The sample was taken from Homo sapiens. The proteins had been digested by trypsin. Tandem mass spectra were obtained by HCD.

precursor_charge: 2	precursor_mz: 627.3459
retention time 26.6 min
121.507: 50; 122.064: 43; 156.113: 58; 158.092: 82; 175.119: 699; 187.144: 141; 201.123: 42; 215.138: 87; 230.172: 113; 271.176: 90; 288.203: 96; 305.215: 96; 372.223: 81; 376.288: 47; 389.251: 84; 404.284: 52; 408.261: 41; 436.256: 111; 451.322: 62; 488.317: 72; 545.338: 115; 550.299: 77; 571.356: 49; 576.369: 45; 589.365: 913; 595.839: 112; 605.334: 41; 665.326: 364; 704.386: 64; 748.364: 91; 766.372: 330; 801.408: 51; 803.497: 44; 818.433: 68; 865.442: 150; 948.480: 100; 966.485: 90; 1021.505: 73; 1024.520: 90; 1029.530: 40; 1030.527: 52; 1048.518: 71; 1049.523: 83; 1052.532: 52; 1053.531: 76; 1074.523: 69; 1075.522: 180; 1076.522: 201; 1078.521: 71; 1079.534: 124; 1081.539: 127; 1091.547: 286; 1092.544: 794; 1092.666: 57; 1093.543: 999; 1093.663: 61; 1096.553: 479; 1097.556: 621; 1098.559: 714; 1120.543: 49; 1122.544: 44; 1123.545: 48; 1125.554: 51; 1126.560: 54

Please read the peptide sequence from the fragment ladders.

The precursor is at m/z 627.3459, its charge is 2+, and its neutral mass is 1252.677 Da.

The y ions, taken from the C-terminus, build up from water plus a proton (19.018):
y1 175.119: +156.101 = R
y2 288.203: +113.084 = L/I
y3 389.251: +101.048 = T
y4 488.317: +99.066 = V
y5 589.365: +101.048 = T
y6 704.386: +115.021 = D
y7 818.433: +114.047 = N
Gap from the last y ion to MH+: 435.25 = M with the terminal +304.21

b series, N-terminal residue first, counted from a proton (1.007):
b1 436.256: +435.249 = M with the terminal +304.21
b2 550.299: +114.043 = N
b3 665.326: +115.027 = D
b4 766.372: +101.046 = T
b5 865.442: +99.070 = V
b6 966.485: +101.043 = T
Remainder from the last b ion to MH+ minus water: 269.19 = a gap (could be L/I + R, in either order)

Spectrum assigned to [TMTpro]-MNDTVTIR (calc. 1252.677 Da). The masses do not tell L from I, so that choice is not read from the ladders.

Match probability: 99%
Ion assignments: 175.119 y1; 288.203 y2; 389.251 y3; 488.317 y4; 589.365 y5; 704.386 y6; 818.433 y7; 436.256 b1; 550.299 b2; 665.326 b3; 766.372 b4; 865.442 b5; 966.485 b6; 158.092 y1-NH3; 271.176 y2-NH3; 372.223 y3-NH3; 571.356 y5-H2O; 801.408 y7-NH3; 748.364 b4-H2O; 948.480 b6-H2O; 408.261 a1; 305.215 intact tag